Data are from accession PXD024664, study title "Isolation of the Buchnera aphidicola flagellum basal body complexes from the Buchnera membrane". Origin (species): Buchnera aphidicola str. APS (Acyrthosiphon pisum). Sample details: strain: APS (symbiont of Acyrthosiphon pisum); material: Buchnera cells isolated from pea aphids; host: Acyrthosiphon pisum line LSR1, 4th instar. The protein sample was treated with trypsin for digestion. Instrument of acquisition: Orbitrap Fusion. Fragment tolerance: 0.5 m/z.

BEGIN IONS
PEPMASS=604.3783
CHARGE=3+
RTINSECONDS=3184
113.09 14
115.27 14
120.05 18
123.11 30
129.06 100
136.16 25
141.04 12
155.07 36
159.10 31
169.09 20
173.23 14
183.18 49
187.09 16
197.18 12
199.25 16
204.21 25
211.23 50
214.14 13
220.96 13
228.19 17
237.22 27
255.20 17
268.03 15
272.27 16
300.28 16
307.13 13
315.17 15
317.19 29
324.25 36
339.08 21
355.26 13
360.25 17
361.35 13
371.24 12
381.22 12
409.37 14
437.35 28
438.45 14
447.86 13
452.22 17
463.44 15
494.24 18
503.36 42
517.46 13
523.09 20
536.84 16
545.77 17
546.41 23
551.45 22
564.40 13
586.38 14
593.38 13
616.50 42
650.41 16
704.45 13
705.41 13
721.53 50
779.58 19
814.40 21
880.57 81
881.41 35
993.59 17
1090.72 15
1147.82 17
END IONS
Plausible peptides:
1. VKPILLGPITYLWLGK | 0.60
2. VKPIILGPITYLWLGK | 0.35
Leucine and isoleucine cannot be told apart here.
Explained peaks for the leading candidate: [(136.16, "imm(Y)"), (159.10, "imm(W)"), (204.21, "y2"), (211.23, "b2-17"), (228.19, "b2"), (300.28, "y3-17"), (317.19, "y3"), (503.36, "y4"), (545.77, "y9^2+"), (551.45, "b5"), (616.50, "y5"), (721.53, "b7"), (779.58, "y6"), (880.57, "y7"), (881.41, "y7 13C"), (993.59, "y8"), (1090.72, "y9"), (1147.82, "y10")]